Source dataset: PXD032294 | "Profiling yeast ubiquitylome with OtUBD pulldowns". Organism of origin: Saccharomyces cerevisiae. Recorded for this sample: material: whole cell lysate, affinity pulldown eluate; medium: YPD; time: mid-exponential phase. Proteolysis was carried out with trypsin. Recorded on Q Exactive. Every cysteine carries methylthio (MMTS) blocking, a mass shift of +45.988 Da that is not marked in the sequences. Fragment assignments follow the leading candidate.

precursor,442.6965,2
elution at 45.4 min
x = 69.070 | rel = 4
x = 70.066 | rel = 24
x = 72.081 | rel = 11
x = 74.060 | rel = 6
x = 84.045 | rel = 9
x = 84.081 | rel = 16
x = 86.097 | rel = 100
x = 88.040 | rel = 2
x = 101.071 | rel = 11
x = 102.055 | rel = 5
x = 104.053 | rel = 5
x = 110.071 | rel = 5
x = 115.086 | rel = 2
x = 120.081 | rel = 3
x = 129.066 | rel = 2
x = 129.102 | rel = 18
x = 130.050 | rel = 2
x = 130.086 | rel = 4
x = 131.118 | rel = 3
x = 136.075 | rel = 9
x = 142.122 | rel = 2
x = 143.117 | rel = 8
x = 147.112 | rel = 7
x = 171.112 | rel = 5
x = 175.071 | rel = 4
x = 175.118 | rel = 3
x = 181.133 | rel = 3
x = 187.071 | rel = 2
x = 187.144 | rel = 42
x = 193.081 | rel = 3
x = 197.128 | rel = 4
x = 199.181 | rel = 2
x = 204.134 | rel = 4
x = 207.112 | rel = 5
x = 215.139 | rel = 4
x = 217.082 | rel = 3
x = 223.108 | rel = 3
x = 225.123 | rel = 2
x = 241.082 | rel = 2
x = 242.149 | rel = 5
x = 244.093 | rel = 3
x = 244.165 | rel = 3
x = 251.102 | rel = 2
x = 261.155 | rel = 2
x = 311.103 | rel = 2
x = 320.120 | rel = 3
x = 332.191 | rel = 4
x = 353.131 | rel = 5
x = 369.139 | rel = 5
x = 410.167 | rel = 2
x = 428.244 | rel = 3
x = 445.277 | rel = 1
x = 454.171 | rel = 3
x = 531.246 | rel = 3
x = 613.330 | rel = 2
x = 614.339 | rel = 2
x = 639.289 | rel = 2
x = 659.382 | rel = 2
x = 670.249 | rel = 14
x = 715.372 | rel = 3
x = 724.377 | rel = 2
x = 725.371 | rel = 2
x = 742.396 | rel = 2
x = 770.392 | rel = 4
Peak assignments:
y1 +K	147.11
y2 +G	204.13
y3 +C	353.13
y6 +SET	670.25
b2 +TI	215.14
y1-18	129.10
y1-17	130.09
b2-18	197.13
a1	74.06
a2	187.14
int. SE	217.08
imm. E-18	84.05
imm. K-17	84.08
imm. L/I	86.10
imm. E	102.06
Call: TISETCGK [confident, 99%]
Monoisotopic mass: 883.3779 Da; Precursor mass error: +0.6 ppm; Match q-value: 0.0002; Source protein: DNA ligase 1 (CDC9, P04819); Protein positions: 217-224; Precursor neutral mass: 883.378 Da